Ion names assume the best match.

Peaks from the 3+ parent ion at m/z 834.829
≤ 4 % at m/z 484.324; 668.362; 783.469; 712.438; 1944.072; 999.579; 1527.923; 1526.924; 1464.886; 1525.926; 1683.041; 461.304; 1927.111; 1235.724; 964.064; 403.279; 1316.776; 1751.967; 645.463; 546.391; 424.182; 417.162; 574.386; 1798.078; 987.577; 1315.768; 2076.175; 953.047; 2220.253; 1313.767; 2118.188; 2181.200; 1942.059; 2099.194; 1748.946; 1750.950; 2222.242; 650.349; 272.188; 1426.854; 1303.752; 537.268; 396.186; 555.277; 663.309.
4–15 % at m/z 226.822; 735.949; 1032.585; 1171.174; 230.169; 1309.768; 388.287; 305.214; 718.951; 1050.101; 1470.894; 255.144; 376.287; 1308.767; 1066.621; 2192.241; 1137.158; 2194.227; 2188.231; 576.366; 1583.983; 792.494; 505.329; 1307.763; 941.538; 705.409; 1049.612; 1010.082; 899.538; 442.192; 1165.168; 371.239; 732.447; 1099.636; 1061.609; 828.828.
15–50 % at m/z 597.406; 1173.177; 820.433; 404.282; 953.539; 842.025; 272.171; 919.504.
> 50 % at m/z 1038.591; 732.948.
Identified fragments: {"255.14": "y2-NH3", "272.17": "y2", "305.21": "whole tag", "371.24": "y3", "376.29": "a1", "404.28": "b1", "417.16": "int(TAED)", "442.19": "int(PGTAD)", "484.32": "y4", "505.33": "b2", "546.39": "int(LK(tmtpro))", "555.28": "int(PGTADI)", "576.37": "b3", "597.41": "y5", "645.46": "int(VLK(tmtpro))", "705.41": "b4", "712.44": "y6", "732.95": "b8(2+)", "735.95": "y11(2+)", "783.47": "y7", "792.49": "y12(2+)", "820.43": "b5", "828.83": "p-H2O(3+)", "842.03": "y13(2+)", "899.54": "y14(2+)", "919.50": "b6", "941.54": "y9", "953.54": "b13(2+)", "964.06": "y15(2+)", "999.58": "y16(2+)", "1010.08": "b14(2+)", "1032.59": "b7", "1038.59": "y10", "1050.10": "y17(2+)", "1066.62": "b15(2+)", "1464.89": "b8", "1470.89": "y11", "1583.98": "y12", "1683.04": "y13", "1798.08": "y14", "1927.11": "y15", "2099.19": "y17"}
Peptide matches:
1. (tmtpro)-VTAEDVLK(tmtpro)PGTADILVPR (confidence 0.99)
Modified residues: a TMTpro tag on the N-terminus and a TMTpro tag on K8
Backbone bonds with an ion: 15 of 17
Precursor neutral mass: 2501.465 Da
Residues whose order the peaks leave open: G10-T11, P17-R18

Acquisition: The peptides result from digestion with trypsin. Mass spectrometer: Orbitrap Fusion Lumos.